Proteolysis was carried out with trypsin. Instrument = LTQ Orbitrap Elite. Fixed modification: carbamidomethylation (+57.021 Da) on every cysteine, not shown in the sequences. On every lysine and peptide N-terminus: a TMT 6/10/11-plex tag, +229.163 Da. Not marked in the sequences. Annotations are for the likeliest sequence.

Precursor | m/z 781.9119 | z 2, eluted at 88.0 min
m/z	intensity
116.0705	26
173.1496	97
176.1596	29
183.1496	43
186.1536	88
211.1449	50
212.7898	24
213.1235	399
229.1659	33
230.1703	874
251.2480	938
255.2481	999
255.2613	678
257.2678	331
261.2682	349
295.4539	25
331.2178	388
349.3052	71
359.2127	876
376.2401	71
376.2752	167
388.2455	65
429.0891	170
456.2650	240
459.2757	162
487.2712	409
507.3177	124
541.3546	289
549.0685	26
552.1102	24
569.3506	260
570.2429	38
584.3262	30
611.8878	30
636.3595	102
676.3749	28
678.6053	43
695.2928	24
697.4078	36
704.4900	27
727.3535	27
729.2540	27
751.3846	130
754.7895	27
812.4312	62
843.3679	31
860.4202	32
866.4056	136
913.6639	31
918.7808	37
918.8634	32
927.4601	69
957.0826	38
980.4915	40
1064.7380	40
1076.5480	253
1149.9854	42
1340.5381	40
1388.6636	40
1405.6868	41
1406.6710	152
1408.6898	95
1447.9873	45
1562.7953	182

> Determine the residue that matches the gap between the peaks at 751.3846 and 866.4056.
It works out to 115.0210, which fits aspartate (D) (residue mass 115.0269).

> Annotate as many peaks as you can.
376.28	y1
507.32	y2
636.36	y3
751.38	y4
866.41	y5
1076.55	y7
359.21	b1
487.27	b2
584.33	b3
697.41	b4
812.43	b5
927.46	b6
331.22	a1
459.28	a2
570.24	internal PLDDE
230.17	intact tag

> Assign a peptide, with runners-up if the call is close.
EQPLDDEMK (99%)